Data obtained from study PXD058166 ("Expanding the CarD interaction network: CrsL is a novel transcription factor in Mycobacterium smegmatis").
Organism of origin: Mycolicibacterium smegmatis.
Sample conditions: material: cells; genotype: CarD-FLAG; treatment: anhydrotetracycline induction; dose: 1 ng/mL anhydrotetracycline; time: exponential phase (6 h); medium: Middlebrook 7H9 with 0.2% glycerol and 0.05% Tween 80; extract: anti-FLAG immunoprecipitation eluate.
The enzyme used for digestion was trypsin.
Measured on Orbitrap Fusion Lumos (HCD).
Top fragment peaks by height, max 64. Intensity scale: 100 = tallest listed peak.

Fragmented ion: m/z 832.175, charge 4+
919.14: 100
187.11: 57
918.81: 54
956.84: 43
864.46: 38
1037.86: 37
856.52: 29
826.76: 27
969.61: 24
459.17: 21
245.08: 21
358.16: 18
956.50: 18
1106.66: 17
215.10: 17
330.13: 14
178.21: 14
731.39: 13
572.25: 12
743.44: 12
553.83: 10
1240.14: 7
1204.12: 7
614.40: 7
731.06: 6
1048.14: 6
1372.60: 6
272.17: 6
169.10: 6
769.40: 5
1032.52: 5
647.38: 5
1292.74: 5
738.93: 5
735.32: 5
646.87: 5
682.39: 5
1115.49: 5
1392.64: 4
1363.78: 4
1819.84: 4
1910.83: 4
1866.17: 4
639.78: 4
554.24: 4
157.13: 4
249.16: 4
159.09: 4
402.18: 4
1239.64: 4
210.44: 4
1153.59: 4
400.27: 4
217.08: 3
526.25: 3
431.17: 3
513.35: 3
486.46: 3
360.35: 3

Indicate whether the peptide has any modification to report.
No, there is none to report.

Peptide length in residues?
The peptide has 29 residues.

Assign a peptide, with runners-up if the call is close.
DVDELYLATDGDREGEAIAWHLLETLKPR
Estimated confidence: 99%

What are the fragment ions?
272.17: y(2) | 400.27: y(3) | 513.35: y(4) | 614.40: y(5) | 743.44: y(6) | 856.52: y(7) | 969.61: y(8) | 1106.66: y(9) | 553.83: y(9)^2 | 1292.74: y(10) | 646.87: y(10)^2 | 1363.78: y(11) | 682.39: y(11)^2 | 738.93: y(12)^2 | 731.06: y(19)^3 | 1153.59: y(20)^2 | 769.40: y(20)^3 | 1204.12: y(21)^2 | 1239.64: y(22)^2 | 826.76: y(22)^3 | 864.46: y(23)^3 | 918.81: y(24)^3 | 956.50: y(25)^3 | 1037.86: y(27)^3 | 215.10: b(2) | 330.13: b(3) | 459.17: b(4) | 572.25: b(5) | 735.32: b(6) | 554.24: b(5)-18 | 187.11: a(2) | 431.17: a(4) | 217.08: internal TD | 245.08: internal DE | 358.16: internal DEL | 159.09: imm. W | 647.38: y(10)^2 isotope | 731.39: y(19)^3 isotope | 919.14: y(24)^3 isotope | 956.84: y(25)^3 isotope | 1240.14: y(22)^2 isotope

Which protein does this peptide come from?
DNA topoisomerase 1 (topA, A0R5D9), residues 99 to 127.

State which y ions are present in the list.
y2, y3, y4, y5, y6, y7, y8, y9, y10, y11, y12, y19, y20, y21, y22, y23, y24, y25 and y27.